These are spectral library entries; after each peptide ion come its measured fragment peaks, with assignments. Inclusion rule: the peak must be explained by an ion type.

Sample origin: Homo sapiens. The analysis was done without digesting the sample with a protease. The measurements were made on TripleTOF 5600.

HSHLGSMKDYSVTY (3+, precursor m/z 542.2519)
<pre>
1443.693,15 "b13"
1342.597,31 "b12"
1314.617,18 "a12"
993.458,14 "b9"
750.330,10 "b7"
732.322,13 "b7-H2O"
722.334,41 "b13(2+)"
713.338,21 "b13-H2O(2+)"
671.815,55 "b12(2+)"
662.806,20 "b12-H2O(2+)"
622.289,27 "b11(2+)"
619.301,13 "b6"
613.273,11 "b11-H2O(2+)"
601.286,17 "b6-H2O"
536.249,19 "p-H2O(3+)"
532.249,13 "b5"
475.245,15 "b4"
362.161,18 "b3"
338.184,13 "internal-SHL"
283.127,100 "y2"
251.103,14 "internal-YS"
225.094,52 "b2"
223.105,12 "internal-YS-CO"
182.078,92 "y1"
136.073,79 "imm Y"
110.070,50 "imm H"
</pre>
Confidence in the match: confident

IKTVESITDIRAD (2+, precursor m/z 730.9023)
<pre>
1347.668,9 "y12"
1219.623,100 "y11"
1201.615,13 "y11-H2O"
1118.568,18 "y10"
1019.491,17 "y9"
890.456,24 "y8"
690.332,9 "y6"
674.353,11 "y12(2+)"
474.263,45 "y4"
242.181,10 "b2"
</pre>
Confidence in the match: confident